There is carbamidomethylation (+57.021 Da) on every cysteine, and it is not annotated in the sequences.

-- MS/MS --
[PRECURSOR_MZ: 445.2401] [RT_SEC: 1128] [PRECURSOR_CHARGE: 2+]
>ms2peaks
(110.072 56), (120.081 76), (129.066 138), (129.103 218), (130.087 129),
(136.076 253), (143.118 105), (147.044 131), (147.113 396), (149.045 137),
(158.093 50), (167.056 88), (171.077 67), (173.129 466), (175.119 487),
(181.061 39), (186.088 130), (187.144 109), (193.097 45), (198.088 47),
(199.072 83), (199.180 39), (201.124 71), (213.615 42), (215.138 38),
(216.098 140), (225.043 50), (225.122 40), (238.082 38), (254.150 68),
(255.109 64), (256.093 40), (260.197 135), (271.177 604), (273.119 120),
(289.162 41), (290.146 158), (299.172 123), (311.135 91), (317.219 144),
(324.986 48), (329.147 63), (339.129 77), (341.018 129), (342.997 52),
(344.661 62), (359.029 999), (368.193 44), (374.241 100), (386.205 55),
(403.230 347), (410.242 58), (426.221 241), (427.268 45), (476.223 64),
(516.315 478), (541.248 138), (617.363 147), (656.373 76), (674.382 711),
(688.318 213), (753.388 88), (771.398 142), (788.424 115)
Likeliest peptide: TNGTLIDR
Est. probability: 0.99
Mods: none | Formula: C36H64N12O14 | Precursor error: -1.0 ppm | Cleavages seen: 7 of 7 | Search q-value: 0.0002 | Stretches of unproven order: none
Interpreted peaks: 158.093 is y1-17, 175.119 is y1, 198.088 is b2-18, 199.072 is b2-17, 216.098 is b2, 255.109 is b3-18, 256.093 is b3-17, 273.119 is b3, 290.146 is y2, 386.205 is y3-17, 403.230 is y3, 516.315 is y4, 617.363 is y5, 656.373 is y6-18, 674.382 is y6, 771.398 is y7-17, 788.424 is y7

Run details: Source organism: Moorella thermoacetica ATCC 39073. Conditions of this sample: strain: ATCC 39073. Peptides were produced with trypsin as the protease. Acquisition: HCD on Orbitrap Fusion Lumos.